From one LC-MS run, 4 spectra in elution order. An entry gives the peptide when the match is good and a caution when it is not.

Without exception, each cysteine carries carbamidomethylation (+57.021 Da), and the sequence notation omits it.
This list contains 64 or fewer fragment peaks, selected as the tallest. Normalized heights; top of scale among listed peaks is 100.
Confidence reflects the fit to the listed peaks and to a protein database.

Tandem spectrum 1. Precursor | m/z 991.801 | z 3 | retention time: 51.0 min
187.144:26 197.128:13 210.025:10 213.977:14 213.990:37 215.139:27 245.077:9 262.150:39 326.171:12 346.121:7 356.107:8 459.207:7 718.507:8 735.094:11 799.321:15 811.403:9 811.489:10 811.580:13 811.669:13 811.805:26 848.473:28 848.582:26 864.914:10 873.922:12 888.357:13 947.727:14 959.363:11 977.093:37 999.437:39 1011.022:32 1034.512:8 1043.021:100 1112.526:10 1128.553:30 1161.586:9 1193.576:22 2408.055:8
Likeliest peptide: no confident match
Observed mass: 2972.381 Da

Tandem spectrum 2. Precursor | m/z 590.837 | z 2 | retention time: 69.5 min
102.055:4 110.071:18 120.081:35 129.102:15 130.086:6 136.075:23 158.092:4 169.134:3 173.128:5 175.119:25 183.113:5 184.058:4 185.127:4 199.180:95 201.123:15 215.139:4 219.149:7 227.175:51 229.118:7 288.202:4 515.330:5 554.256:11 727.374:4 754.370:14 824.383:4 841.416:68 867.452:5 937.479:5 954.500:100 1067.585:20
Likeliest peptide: LLSARRDGHR [65%]; none of these [35%]
Observed mass: 1179.659 Da
Matched peaks:
| m/z | ion |
|---|---|
| 175.119 | y1 |
| 867.452 | y7 |
| 954.500 | y8 |
| 1067.585 | y9 |
| 227.175 | b2 |
| 158.092 | y1-17 |
| 937.479 | y8-17 |
| 199.180 | a2 |
| 173.128 | int LS-28 |
| 183.113 | int LS-18 |
| 201.123 | int LS |
| 110.071 | imm(H) |

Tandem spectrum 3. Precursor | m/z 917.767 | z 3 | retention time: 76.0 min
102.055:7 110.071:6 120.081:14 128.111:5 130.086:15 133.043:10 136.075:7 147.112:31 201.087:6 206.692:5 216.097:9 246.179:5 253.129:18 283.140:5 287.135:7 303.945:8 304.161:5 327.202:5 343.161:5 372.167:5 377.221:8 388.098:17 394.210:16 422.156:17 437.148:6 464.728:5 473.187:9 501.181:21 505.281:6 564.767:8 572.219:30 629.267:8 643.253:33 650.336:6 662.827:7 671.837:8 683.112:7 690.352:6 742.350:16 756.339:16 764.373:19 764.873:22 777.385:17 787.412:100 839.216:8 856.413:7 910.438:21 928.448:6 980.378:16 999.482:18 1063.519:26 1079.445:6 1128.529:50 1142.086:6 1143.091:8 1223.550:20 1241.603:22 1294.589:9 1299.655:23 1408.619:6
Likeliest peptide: no confident match
Observed mass: 2750.279 Da

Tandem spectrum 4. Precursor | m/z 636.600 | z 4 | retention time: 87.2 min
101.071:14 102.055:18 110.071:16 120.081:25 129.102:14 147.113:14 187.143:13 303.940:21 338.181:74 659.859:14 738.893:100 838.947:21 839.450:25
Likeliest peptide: DKPVTVVQSIGTEVIGTLRPDYR [60%]; none of these [40%]
Observed mass: 2542.371 Da
Matched peaks:
| m/z | ion |
|---|---|
| 338.181 | y2 |
| 659.859 | y11^2 |
| 738.893 | y13^2 |
| 838.947 | y15^2 |
| 101.071 | imm(Q) |
| 102.055 | imm(E) |
| 839.450 | y15^2 isotope |

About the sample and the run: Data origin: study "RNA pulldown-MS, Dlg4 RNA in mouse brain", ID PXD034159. The sample under study is from Mus musculus. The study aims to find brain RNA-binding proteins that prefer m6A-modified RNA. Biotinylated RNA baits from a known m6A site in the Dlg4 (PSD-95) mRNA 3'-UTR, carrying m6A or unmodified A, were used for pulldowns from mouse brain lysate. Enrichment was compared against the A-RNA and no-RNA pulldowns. The sample: material: brain lysate; extract: RNA pulldown eluate (biotin elution). Digestion of the proteins employed trypsin. Spectra were acquired on Q Exactive HF.